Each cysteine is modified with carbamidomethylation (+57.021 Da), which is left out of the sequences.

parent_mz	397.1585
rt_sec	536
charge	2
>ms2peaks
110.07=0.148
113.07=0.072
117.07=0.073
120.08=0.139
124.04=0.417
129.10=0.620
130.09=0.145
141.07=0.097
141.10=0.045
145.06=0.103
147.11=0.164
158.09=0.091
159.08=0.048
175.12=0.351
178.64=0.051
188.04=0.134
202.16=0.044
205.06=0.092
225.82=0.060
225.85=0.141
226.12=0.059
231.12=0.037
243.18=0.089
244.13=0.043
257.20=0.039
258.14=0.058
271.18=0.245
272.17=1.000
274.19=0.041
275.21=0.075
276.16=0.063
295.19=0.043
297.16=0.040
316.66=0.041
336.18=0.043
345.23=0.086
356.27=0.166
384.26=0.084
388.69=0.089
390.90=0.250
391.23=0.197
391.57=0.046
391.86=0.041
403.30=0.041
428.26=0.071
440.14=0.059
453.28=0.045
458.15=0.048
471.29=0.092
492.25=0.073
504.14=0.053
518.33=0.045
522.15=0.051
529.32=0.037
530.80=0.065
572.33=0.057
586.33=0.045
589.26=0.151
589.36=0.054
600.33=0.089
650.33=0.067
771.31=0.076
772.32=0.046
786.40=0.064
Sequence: GM[Oxidation]SDDPR [80%] or anything else [20%]
Interpreted peaks: 141.07 -> b2-CH4SO; 158.09 -> y1-NH3; 175.12 -> y1; 205.06 -> b2; 272.17 -> y2; 458.15 -> b5-CH4SO; 504.14 -> b5-H2O; 522.15 -> b5; 589.26 -> y5

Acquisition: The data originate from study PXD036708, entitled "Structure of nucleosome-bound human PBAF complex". Organism of origin: Homo sapiens. Experimental condition: strain: Expi293F; material: purified recombinant PBAF complex bound to acetylated nucleosome; treatment: DSS cross-linking with ADP-BeF3. Proteins were digested with trypsin. MS2 spectra: HCD, acquired on Q Exactive.